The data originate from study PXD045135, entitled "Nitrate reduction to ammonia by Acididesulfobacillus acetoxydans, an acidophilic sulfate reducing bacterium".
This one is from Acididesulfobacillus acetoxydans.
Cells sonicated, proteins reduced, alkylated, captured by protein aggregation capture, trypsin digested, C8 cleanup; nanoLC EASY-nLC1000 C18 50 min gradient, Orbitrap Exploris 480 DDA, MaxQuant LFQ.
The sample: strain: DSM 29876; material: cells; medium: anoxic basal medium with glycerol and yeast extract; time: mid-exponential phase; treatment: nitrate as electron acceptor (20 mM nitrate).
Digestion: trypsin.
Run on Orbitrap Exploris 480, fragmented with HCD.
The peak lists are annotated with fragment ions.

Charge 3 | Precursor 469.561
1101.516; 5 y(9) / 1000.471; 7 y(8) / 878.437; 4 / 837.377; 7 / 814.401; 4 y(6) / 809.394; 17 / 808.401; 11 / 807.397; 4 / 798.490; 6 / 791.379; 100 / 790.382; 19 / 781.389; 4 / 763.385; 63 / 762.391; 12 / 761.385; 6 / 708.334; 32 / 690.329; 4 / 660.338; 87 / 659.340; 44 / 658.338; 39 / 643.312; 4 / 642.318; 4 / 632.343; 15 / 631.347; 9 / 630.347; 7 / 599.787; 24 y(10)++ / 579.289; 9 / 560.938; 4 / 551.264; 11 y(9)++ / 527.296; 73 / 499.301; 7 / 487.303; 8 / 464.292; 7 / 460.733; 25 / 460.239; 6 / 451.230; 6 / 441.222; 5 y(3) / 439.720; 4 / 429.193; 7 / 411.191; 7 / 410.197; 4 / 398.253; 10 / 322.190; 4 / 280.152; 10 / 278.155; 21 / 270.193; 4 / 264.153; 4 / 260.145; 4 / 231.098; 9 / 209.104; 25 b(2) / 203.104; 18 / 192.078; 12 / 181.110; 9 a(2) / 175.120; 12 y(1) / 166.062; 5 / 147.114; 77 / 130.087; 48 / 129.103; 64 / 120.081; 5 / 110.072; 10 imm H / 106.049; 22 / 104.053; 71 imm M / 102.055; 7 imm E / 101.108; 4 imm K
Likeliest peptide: AHPTGEMNKHER
Est. probability: 85%
Other contenders: something else [15%]
Calculated monoisotopic mass: 1405.6521 Da
Share of listed intensity explained: 16%
Bonds covered: 6 of 11
Organism: Acididesulfobacillus acetoxydans
Termini: one end was not made by the enzyme